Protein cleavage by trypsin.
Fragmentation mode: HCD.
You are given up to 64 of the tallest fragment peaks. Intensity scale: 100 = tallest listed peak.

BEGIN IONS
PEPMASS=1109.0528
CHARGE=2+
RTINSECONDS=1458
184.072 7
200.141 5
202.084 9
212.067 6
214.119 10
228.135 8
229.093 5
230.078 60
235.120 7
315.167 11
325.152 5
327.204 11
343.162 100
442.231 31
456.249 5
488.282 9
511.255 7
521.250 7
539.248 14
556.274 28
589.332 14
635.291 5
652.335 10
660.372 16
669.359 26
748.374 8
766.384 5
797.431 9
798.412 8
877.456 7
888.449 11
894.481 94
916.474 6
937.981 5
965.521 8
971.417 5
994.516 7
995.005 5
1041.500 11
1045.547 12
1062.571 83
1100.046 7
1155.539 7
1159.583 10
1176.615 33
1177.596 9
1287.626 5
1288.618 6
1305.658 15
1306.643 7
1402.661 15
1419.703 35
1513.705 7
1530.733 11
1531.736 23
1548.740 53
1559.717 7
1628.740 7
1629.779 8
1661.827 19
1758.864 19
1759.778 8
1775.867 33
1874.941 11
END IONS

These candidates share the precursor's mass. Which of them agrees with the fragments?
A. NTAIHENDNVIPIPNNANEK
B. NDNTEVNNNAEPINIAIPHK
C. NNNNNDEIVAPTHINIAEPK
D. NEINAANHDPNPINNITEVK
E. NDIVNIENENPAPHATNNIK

NDIVNIENENPAPHATNNIK (E). Totals of matched b and y ions: 0 for A, 2 for B, 4 for C, 1 for D and 22 for E.

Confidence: 0.99
Fragment matches:
| m/z | ion |
|---|---|
| 200.141 | internal-NI-CO |
| 202.084 | a2 |
| 212.067 | b2-H2O |
| 214.119 | internal-VN |
| 228.135 | internal-NI |
| 229.093 | internal-NN |
| 230.078 | b2 |
| 235.120 | internal-PH |
| 315.167 | a3 |
| 325.152 | b3-H2O |
| 327.204 | internal-IVN |
| 343.162 | b3 |
| 442.231 | b4 |
| 456.249 | internal-VNIE |
| 488.282 | y4 |
| 521.250 | internal-PHATN |
| 539.248 | b5-NH3 |
| 556.274 | b5 |
| 589.332 | y5 |
| 635.291 | internal-PHATNN |
| 652.335 | b6-NH3 |
| 660.372 | y6 |
| 669.359 | b6 |
| 797.431 | y7 |
| 877.456 | y8-NH3 |
| 894.481 | y8 |
| 937.981 | y17++ |
| 965.521 | y9 |
| 994.516 | y18++ |
| 1045.547 | y10-NH3 |
| 1062.571 | y10 |
| 1100.046 | p-H2O++ |
| 1155.539 | b10 |
| 1159.583 | y11-NH3 |
| 1176.615 | y11 |
| 1305.658 | y12 |
| 1402.661 | b13-H2O |
| 1419.703 | y13 |
| 1530.733 | y14-H2O |
| 1548.740 | y14 |
| 1661.827 | y15 |
| 1775.867 | y16 |
| 1874.941 | y17 |